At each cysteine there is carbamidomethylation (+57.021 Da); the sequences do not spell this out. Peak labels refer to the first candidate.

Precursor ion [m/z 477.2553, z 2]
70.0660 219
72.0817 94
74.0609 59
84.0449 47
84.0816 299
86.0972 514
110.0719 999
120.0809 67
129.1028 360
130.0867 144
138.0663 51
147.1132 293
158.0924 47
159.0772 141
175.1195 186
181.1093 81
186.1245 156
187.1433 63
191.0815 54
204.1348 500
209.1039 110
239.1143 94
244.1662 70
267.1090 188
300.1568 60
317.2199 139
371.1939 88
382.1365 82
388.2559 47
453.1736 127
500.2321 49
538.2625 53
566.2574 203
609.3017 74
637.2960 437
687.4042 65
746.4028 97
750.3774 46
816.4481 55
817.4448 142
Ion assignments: 147.11 y1; 204.13 y2; 317.22 y3; 388.26 y4; 687.40 y7; 816.45 y8; 267.11 b2; 382.14 b3; 453.17 b4; 566.26 b5; 637.30 b6; 750.38 b7; 129.10 y1-H2O; 130.09 y1-NH3; 186.12 y2-H2O; 239.11 a2; 538.26 a5; 609.30 a6; 300.16 DAL internal; 371.19 DALA internal; 84.04 imm E-H2O; 84.08 imm K-NH3; 86.10 imm L/I; 110.07 imm H
Proposed peptide: HEDALAIGK
Chance of being right: 99%
Alternative assignments: n/a
Modifications: none | Intensity explained: 77% | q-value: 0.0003 | Source protein: Fatty acid oxidation complex subunit alpha (fadJ2, A0ABY3YXY3) | Organism: Streptomyces rimosus | Order not fixed by the main ion series: none

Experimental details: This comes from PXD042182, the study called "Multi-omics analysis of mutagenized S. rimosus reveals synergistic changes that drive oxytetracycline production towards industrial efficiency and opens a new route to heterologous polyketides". The sample material stems from Streptomyces rimosus subsp. rimosus. Conditions of this sample: material: cells. Enzyme used for proteolysis: trypsin. These spectra were measured on Q Exactive HF. Where isotope peaks gave a fragment's charge, it was converted to its singly charged m/z.